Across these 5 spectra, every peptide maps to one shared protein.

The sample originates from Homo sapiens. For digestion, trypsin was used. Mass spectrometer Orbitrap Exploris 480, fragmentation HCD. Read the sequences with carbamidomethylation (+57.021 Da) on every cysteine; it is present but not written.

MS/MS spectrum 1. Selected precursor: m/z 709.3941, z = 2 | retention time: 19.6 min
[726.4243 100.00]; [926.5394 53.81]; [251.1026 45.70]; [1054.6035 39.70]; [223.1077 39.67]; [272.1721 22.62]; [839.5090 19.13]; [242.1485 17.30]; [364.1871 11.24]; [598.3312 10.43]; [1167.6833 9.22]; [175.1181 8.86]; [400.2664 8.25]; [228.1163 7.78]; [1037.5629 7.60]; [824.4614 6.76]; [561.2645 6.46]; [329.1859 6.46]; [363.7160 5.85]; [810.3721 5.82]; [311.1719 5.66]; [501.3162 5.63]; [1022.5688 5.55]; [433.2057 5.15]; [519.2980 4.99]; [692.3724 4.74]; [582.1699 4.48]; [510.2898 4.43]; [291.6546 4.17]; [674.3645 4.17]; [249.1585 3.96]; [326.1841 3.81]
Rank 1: SYIQSLPQTPRK, probability 0.99
Labelled peaks: 223.1077 [a2+], 242.1485 [IQ internal], 251.1026 [b2+], 363.7160 [y6++], 364.1871 [b3+], 400.2664 [y3+], 501.3162 [y4+], 561.2645 [b5-H2O+], 726.4243 [y6+], 839.5090 [y7+], 926.5394 [y8+], 1054.6035 [y9+], 1167.6833 [y10+]

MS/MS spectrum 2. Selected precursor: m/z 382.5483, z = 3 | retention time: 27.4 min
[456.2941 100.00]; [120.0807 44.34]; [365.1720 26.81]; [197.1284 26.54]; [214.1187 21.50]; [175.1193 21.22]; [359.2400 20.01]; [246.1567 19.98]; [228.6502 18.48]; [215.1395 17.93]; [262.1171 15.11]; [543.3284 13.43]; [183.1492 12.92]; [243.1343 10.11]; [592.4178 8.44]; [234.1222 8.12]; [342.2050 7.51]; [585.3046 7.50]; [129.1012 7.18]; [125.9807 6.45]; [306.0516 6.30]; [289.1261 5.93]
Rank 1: EIVNFSPIAR, probability 0.99
Labelled peaks: 120.0807 [immonium F], 175.1193 [y1+], 214.1187 [VN internal], 215.1395 [a2+], 228.6502 [y4++], 234.1222 [NF-CO internal], 243.1343 [b2+], 246.1567 [y2+], 262.1171 [NF internal], 342.2050 [b3+], 359.2400 [y3+], 456.2941 [y4+], 543.3284 [y5+], 585.3046 [b5-H2O+]

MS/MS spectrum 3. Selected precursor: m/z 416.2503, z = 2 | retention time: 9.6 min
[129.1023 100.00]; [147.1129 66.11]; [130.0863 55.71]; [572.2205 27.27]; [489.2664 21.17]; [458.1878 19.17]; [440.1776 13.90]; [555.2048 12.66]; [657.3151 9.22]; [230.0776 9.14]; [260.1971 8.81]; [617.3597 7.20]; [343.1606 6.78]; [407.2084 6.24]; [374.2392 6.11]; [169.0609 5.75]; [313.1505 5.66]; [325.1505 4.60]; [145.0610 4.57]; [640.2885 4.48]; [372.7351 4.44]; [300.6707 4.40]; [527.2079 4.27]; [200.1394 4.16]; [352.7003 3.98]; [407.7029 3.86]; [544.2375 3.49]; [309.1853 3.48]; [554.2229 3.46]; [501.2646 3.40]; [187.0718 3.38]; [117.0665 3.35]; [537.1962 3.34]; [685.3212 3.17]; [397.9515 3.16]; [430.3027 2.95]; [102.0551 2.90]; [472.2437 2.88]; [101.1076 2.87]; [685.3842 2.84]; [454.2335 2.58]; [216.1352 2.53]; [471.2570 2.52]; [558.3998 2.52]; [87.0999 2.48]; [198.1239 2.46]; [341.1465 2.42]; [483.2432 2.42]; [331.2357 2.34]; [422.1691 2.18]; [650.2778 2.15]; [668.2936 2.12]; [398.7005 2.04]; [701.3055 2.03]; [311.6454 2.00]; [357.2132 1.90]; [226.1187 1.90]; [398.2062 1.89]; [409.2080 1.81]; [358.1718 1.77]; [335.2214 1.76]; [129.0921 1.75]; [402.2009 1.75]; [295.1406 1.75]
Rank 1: SGEKVAIK, probability 0.99
Labelled peaks: 101.1076 [immonium K], 102.0551 [immonium E], 117.0665 [a2+], 129.1023 [y1-H2O+], 130.0863 [y1-NH3+], 145.0610 [b2+], 147.1129 [y1+], 260.1971 [y2+], 331.2357 [y3+], 335.2214 [y6-H2O++], 357.2132 [EKV internal], 372.7351 [y7++], 402.2009 [b4+], 430.3027 [y4+], 501.2646 [b5+], 558.3998 [y5+], 685.3842 [b7+]

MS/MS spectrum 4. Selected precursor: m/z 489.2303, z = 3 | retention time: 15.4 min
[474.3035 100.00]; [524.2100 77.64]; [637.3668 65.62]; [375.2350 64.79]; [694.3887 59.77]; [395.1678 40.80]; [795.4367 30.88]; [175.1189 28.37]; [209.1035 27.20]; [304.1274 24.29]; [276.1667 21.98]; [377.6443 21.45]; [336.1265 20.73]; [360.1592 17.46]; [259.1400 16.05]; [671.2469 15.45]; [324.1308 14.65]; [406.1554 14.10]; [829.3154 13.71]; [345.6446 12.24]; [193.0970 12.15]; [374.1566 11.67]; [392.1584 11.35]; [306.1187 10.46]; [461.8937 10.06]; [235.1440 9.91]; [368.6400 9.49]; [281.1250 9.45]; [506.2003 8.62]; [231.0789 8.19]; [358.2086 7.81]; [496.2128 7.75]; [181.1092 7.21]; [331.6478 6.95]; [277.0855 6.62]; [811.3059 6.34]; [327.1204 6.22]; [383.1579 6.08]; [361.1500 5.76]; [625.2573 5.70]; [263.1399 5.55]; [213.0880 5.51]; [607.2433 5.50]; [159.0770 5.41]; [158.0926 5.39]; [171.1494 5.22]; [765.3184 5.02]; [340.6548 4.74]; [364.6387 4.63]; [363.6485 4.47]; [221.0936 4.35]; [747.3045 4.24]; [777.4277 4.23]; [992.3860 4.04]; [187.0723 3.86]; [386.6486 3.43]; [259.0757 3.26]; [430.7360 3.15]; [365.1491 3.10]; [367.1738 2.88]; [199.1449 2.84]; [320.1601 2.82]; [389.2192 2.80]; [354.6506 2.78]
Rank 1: HADAEM[Oxidation]TGYVVTR, probability 0.99
Labelled peaks: 158.0926 [y1-NH3+], 159.0770 [TG internal], 171.1494 [VV-CO internal], 175.1189 [y1+], 181.1092 [a2+], 187.0723 [AD internal], 193.0970 [GY-CO internal], 199.1449 [VV internal], 209.1035 [b2+], 221.0936 [GY internal], 235.1440 [YV-CO internal], 259.0757 [EM[Oxidation]-H2O internal], 259.1400 [y2-NH3+], 263.1399 [YV internal], 276.1667 [y2+], 277.0855 [EM[Oxidation] internal], 306.1187 [b3-H2O+], 320.1601 [GYV internal], 324.1308 [b3+], 327.1204 [b6-H2O++], 336.1265 [b6++], 358.2086 [y3-NH3+], 367.1738 [a4+], 375.2350 [y3+], 377.6443 [b7-H2O++], 386.6486 [b7++], 389.2192 [y7-H2O++], 395.1678 [b4+], 406.1554 [b8-H2O++], 474.3035 [y4+], 496.2128 [a5+], 506.2003 [b5-H2O+], 524.2100 [b5+], 607.2433 [b6-CH4SO+], 637.3668 [y5+], 671.2469 [b6+], 694.3887 [y6+], 765.3184 [b8-CH4SO+], 777.4277 [y7-H2O+], 795.4367 [y7+], 811.3059 [b8-H2O+], 829.3154 [b8+], 992.3860 [b9+]

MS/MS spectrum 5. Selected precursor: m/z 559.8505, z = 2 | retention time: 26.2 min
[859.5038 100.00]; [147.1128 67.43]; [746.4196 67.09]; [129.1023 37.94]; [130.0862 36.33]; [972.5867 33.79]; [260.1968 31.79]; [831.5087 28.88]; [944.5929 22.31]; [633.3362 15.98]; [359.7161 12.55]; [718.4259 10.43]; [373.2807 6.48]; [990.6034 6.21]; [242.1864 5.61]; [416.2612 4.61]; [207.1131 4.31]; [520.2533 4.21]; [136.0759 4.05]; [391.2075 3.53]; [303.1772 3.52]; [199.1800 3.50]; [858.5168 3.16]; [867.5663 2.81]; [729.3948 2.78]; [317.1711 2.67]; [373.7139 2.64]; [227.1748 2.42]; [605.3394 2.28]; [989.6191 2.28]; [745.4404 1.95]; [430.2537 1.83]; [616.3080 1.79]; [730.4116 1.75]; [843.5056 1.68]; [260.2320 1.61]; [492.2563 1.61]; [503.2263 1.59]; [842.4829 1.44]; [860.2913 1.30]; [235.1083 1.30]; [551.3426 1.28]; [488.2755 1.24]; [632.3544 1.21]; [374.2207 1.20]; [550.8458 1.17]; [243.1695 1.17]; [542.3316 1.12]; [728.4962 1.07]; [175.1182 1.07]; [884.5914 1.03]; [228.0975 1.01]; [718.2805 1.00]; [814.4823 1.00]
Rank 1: AYRELLLLK, probability 0.99
Labelled peaks: 129.1023 [y1-H2O+], 130.0862 [y1-NH3+], 136.0759 [immonium Y], 147.1128 [y1+], 199.1800 [LL-CO internal], 207.1131 [a2+], 227.1748 [LL internal], 235.1083 [b2+], 242.1864 [y2-H2O+], 243.1695 [y2-NH3+], 260.1968 [y2+], 317.1711 [b5++], 373.2807 [y3+], 373.7139 [b6++], 391.2075 [b3+], 430.2537 [b7++], 492.2563 [a4+], 503.2263 [b4-NH3+], 520.2533 [b4+], 550.8458 [prec-H2O++], 551.3426 [prec-NH3++], 605.3394 [a5+], 616.3080 [b5-NH3+], 633.3362 [b5+], 718.4259 [a6+], 728.4962 [y6+], 729.3948 [b6-NH3+], 746.4196 [b6+], 831.5087 [a7+], 842.4829 [b7-NH3+], 859.5038 [b7+], 867.5663 [y7-NH3+], 884.5914 [y7+], 944.5929 [a8+], 972.5867 [b8+]

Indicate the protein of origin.
Mitogen-activated protein kinase 13 (MAPK13, O15264).

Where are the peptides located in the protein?
SGEKVAIK (47-54), AYRELLLLK (69-77), HADAEMTGYVVTR (174-186), SYIQSLPQTPRK (257-268), EIVNFSPIAR (345-354).

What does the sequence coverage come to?
Covered: 52 of 365 residues = 14%.